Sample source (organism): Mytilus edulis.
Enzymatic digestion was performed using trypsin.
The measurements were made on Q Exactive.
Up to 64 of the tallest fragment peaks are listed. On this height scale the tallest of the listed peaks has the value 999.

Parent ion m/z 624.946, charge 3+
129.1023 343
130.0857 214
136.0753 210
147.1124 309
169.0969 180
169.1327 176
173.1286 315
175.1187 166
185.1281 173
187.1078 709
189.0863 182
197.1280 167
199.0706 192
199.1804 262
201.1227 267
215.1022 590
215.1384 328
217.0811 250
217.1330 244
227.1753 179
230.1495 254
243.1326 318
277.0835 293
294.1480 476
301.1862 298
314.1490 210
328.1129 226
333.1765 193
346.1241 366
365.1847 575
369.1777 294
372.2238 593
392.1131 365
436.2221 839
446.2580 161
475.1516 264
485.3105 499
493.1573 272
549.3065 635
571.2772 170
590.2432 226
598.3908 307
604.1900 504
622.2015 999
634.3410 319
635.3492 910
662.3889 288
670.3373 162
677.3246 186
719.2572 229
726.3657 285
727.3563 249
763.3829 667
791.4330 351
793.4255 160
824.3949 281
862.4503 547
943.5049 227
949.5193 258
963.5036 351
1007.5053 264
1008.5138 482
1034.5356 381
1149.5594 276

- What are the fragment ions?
  147.1124 = y1; 294.1480 = y2; 365.1847 = y3; 436.2221 = y4; 549.3065 = y5; 662.3889 = y6; 791.4330 = y7; 1007.5053 = y9; 277.0835 = b2; 392.1131 = b3; 493.1573 = b4; 622.2015 = b5; 719.2572 = b6; 129.1023 = y1-18; 130.0857 = y1-17; 230.1495 = y2-64; 301.1862 = y3-64; 372.2238 = y4-64; 485.3105 = y5-64; 598.3908 = y6-64; 943.5049 = y9-64; 328.1129 = b3-64; 475.1516 = b4-18; 604.1900 = b5-18; 346.1241 = internal EDT; 590.2432 = internal PFSEE

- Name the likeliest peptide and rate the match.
  M[Oxidation]EDTEPFSEELLAAM[Oxidation]K (99%)

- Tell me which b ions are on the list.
  b2, b3, b4, b5 and b6.

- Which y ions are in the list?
  y1, y2, y3, y4, y5, y6, y7 and y9.

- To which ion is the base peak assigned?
  The ion b5 gives the peak at m/z 622.2015; it corresponds to the first 5 residues (MEDTE), charge 1+.